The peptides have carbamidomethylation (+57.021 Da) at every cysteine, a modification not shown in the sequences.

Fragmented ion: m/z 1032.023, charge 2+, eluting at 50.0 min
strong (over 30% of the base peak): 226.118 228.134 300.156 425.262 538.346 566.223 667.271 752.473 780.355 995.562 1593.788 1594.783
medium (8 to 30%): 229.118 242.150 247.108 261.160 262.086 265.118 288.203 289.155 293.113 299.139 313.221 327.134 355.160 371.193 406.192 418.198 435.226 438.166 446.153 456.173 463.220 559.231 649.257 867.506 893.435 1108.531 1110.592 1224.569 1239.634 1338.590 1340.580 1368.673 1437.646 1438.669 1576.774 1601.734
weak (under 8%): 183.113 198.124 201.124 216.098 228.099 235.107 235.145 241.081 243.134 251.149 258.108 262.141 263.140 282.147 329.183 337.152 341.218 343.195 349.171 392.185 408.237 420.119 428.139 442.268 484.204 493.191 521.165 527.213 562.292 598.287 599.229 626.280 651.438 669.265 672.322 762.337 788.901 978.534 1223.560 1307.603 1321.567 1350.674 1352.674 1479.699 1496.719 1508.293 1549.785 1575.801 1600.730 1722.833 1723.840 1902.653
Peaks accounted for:
| m/z | ion |
|---|---|
| 288.203 | y2+ +IR |
| 425.262 | y3+ +H |
| 538.346 | y4+ +L |
| 752.473 | y6+ +TI |
| 867.506 | y7+ +D |
| 995.562 | y8+ +Q |
| 1110.592 | y9+ +D |
| 1239.634 | y10+ +E |
| 1368.673 | y11+ +E |
| 1593.788 | y13+ +PQ |
| 1722.833 | y14+ +E |
| 228.134 | b3+ +VAG |
| 341.218 | b4+ +L |
| 408.237 | y3-NH3+ |
| 978.534 | y8-NH3+ |
| 1350.674 | y11-H2O+ |
| 1479.699 | y12-NH3+ |
| 1576.774 | y13-NH3+ |
| 313.221 | a4+ |
| 242.150 | int. AGL |
| 337.152 | int. EPQ-H2O |
| 355.160 | int. EPQ |
| 371.193 | int. AGLE |
| 484.204 | int. EPQE |
| 599.229 | int. PQEED |
| 1594.783 | y13+ isotope |
| 1723.840 | y14+ isotope |
Peptide: VAGLEPQEEDQDTILHIR, 99%
PTMs: none | Chemical formula: C88H143N25O32 | Calculated mass: 2062.0331 Da | Explained intensity: 42% | Bonds covered: 12 of 17 | From protein: Uncharacterized protein (LMXM_31_3010, E9B384)
Another precursor seems to contribute: AVEYYVDDSQLITCGSDK [z=2] - y2+ 262.141, b3+ 300.156, y3+ 349.171, y4+ 406.192, b4+ 463.220, y5+ 566.223, b5+ 626.280, y6+ 667.271, y7+ 780.355, y8+ 893.435, y10+ 1108.531, y11+ 1223.560, y12+ 1338.590, y13+ 1437.646

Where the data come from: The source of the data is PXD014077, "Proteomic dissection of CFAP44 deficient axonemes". The sample material stems from Leishmania mexicana MHOM/GT/2001/U1103. Conditions of this sample: strain: MHOM/GT/2001/U1103 Cas9 T7; material: flagellar skeletons (axonemes) of promastigotes; genotype: parental (Cas9 T7); extract: detergent- and salt-insoluble flagellar skeleton fraction. Peptides were produced with trypsin as the protease. Spectra from Q Exactive, fragmentation method HCD.